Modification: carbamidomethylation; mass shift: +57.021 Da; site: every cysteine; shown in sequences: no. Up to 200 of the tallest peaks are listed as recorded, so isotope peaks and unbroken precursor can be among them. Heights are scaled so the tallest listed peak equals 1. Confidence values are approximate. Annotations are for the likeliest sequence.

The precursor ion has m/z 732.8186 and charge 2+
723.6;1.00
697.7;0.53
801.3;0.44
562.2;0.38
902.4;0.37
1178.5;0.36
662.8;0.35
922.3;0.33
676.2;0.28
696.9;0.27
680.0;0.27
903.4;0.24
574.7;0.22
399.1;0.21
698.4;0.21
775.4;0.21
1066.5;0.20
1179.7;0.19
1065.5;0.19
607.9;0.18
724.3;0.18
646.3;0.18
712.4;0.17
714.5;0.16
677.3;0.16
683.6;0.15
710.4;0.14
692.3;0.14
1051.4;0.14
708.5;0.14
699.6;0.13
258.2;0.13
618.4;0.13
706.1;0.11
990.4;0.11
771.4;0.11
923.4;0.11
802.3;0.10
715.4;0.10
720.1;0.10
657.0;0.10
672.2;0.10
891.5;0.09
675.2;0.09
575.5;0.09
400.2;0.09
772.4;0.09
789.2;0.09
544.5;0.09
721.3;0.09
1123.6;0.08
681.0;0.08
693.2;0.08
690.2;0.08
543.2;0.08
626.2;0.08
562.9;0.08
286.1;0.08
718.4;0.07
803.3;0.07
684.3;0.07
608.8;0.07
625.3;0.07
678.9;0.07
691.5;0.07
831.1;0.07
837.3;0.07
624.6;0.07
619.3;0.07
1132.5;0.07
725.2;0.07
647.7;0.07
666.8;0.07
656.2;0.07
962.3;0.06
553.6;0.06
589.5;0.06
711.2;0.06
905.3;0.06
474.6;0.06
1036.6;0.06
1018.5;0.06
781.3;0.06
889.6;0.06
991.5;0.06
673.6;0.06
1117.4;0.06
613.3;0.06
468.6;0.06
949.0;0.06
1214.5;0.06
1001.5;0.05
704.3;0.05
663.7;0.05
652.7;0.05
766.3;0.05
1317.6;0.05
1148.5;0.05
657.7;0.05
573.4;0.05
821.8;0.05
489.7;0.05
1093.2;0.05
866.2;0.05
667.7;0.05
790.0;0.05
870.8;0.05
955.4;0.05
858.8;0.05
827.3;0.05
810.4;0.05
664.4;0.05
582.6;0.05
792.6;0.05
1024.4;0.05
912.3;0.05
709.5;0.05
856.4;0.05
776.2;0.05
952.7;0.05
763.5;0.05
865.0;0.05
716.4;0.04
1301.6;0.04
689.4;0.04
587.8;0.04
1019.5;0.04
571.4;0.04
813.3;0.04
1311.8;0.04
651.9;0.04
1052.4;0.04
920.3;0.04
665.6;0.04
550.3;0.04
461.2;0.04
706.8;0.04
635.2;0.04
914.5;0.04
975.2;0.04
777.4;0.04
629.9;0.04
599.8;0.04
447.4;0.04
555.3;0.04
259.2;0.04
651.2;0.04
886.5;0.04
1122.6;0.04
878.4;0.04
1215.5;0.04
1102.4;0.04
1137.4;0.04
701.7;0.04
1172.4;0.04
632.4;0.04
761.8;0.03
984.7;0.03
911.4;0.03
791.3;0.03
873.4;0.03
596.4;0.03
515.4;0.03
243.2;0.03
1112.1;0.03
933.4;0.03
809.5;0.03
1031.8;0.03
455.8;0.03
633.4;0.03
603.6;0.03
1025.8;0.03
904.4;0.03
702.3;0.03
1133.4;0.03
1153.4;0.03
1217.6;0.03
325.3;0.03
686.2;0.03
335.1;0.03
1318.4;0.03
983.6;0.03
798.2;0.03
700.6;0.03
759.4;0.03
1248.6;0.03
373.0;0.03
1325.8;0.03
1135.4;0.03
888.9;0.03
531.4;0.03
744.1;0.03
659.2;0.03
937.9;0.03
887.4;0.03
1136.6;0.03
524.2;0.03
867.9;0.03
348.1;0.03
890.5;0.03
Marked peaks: y5 at 562.2; y6 +N at 676.2; y7 +V at 775.4; y8 +F at 922.3; y9 +E at 1051.4; y10 +Y at 1214.5; y10 2+ at 607.9; b4 at 543.2; b5 +F at 690.2; b6 +V at 789.2; y2-NH3 at 258.2; y8-NH3 at 905.3; b5-H2O at 672.2; b10-H2O at 1172.4; precursor-H2O 2+ at 723.6; y6 13C at 677.3; y8 13C at 923.4; y9 13C at 1052.4; y10 13C at 1215.5
Candidate: YSYEFVNDN(+0.98)GQK
Estimated confidence: moderate, 70%
Next best: YSYEFVNDNGQ(+0.98)K (very weak, 30%)
The doubt is over which residue is modified.

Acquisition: Taxonomy: Eubacterium limosum. The sample: strain: ATCC 8486; genome: CP019962.1; material: cells; treatment: gamma-butyrobetaine as growth substrate; dose: 50 mM; medium: defined anaerobic low salt medium. Digestion: trypsin. MS used: Orbitrap Fusion. MS2 resolution: low (0.5 m/z tolerance).